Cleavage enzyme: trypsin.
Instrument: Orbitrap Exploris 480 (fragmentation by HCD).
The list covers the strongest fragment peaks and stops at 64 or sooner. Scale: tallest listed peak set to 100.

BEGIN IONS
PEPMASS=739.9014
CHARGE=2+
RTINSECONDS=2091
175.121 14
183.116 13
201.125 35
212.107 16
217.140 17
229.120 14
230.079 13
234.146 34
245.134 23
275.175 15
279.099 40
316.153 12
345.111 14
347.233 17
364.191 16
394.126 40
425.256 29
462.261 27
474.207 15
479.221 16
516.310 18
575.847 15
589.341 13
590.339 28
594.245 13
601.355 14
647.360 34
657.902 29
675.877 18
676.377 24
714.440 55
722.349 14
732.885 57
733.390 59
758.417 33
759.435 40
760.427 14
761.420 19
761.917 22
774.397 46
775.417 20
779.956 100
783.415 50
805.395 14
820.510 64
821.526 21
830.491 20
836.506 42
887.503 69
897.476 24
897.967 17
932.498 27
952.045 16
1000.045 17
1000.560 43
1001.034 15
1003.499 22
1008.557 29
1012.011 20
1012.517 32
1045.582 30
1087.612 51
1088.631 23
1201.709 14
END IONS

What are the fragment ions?
887.503  y10
1087.612  y12
1000.560  y11
759.435  y8
279.099  b2
830.491  y9
364.191  a3
479.221  b4
275.175  y3
589.341  y6

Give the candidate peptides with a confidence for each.
  YN[Deamidated]ISLGAGLSQVAGK, secure

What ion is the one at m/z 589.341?
m/z 589.341 is labelled y6, which refers to the last 6 residues (SQVAGK), charge 1+.